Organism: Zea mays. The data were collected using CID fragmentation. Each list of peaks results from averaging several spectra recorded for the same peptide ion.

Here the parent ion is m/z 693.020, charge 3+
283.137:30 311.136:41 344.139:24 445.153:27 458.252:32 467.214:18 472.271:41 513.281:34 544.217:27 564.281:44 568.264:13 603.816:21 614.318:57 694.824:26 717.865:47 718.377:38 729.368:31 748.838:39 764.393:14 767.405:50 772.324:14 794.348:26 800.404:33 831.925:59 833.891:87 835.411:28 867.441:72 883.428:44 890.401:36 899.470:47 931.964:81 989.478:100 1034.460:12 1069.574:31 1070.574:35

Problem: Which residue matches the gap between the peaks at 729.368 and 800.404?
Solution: The gap equals 71.036 and corresponds to alanine (A), which has a residue mass of 71.037.

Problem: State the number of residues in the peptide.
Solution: Length: 19 residues.

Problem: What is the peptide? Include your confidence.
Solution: VDEAEVEVHAVVAQEPEVK
Posterior probability: 99%

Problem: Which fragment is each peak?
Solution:
m/z 989.48: y18++
m/z 931.96: y17++
m/z 867.44: y16++
m/z 831.93: y15++
m/z 767.41: y14++
m/z 899.47: y8+
m/z 717.87: y13++
m/z 472.27: y4+
m/z 718.38: y13++ iso1
m/z 1070.57: y10+ iso1
m/z 800.40: y7+
m/z 729.37: y6+
m/z 1069.57: y10+
m/z 544.22: b5+
m/z 445.15: internal DEAE
m/z 344.14: b3+
m/z 603.82: y11++
m/z 772.32: b7+